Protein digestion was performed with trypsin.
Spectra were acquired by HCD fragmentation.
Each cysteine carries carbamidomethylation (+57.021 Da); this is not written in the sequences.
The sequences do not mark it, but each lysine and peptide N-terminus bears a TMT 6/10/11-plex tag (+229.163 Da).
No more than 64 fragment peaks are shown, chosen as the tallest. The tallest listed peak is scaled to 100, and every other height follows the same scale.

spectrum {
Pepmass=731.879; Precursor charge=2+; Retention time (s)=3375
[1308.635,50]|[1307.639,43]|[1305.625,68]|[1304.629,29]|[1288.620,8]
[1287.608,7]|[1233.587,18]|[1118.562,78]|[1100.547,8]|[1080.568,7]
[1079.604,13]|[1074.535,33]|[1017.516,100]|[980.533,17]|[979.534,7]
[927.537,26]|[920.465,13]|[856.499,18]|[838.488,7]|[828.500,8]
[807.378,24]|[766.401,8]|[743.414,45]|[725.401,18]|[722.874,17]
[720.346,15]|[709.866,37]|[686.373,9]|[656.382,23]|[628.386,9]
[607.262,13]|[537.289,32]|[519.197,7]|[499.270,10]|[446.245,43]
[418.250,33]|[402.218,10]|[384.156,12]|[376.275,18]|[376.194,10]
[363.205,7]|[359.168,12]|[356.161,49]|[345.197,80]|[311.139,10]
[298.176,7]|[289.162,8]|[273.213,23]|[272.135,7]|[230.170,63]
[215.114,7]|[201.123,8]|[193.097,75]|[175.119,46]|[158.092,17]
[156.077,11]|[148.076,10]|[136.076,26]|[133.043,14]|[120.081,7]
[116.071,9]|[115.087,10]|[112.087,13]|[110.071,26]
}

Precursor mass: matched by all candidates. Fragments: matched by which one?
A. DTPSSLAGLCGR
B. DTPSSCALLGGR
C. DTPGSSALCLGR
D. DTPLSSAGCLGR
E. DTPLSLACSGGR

Answer: E

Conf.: 99%
Marked peaks: y(1) 175.119 | y(3) 289.162 | y(4) 376.194 | y(6) 607.262 | y(7) 720.346 | y(8) 807.378 | y(9) 920.465 | y(10) 1017.516 | y(11) 1118.562 | b(1) 345.197 | b(2) 446.245 | b(4) 656.382 | b(5) 743.414 | b(6) 856.499 | b(7) 927.537 | y(1)-NH3 158.092 | y(2)-NH3 215.114 | y(3)-NH3 272.135 | y(4)-NH3 359.168 | y(5)-NH3 519.197 | y(11)-H2O 1100.547 | b(5)-H2O 725.401 | b(6)-H2O 838.488 | a(2) 418.250 | a(4) 628.386 | a(6) 828.500 | precursor-H2O++ 722.874 | internal LS 201.123 | internal PLS 298.176 | immonium R-NH3 112.087 | immonium C(cam) 133.043 | intact tag 230.170